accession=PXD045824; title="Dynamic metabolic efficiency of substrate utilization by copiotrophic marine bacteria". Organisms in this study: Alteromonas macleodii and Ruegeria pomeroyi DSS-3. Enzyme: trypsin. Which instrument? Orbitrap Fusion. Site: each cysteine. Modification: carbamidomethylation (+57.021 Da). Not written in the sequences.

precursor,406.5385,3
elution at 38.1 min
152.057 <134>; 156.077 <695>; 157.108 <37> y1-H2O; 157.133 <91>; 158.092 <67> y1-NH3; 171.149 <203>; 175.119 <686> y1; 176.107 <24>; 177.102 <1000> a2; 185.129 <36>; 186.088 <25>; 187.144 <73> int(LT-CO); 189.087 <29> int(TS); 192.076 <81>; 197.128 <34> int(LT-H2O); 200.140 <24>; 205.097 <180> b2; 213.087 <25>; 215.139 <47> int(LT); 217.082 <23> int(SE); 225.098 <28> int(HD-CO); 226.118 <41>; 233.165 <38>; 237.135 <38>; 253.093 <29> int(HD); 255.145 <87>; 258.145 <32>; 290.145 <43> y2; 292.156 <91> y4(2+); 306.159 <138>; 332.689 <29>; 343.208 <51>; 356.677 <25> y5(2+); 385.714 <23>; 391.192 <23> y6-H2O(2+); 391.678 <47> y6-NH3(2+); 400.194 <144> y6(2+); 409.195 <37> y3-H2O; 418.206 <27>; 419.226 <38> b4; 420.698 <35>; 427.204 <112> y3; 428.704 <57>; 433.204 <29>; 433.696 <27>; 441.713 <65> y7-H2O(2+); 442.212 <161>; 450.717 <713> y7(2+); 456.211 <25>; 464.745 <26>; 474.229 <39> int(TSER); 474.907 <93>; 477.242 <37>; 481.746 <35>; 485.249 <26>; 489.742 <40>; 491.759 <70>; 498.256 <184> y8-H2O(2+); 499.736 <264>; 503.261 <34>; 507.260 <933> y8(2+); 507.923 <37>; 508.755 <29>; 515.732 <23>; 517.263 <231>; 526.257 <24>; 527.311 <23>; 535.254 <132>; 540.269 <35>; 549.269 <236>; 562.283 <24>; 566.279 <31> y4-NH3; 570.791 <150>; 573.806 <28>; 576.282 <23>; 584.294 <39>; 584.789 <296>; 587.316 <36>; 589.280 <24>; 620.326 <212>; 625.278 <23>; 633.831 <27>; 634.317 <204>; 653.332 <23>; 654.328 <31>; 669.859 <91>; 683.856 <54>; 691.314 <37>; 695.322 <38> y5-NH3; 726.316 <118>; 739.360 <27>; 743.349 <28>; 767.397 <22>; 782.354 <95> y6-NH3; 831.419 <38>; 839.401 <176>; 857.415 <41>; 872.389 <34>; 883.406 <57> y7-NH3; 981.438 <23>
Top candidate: GFLTSERHDR
Est. probability: 99%
Mods: none
Formula: C51H80N18O17
Theoretical neutral mass: 1216.5949 Da
Mass error: -1.0 ppm
Share of listed intensity explained: 48%
From protein: Transcriptional regulator, putative (SPO0614, Q5LVT1)
Taxon: Ruegeria pomeroyi
Measured neutral mass: 1216.594 Da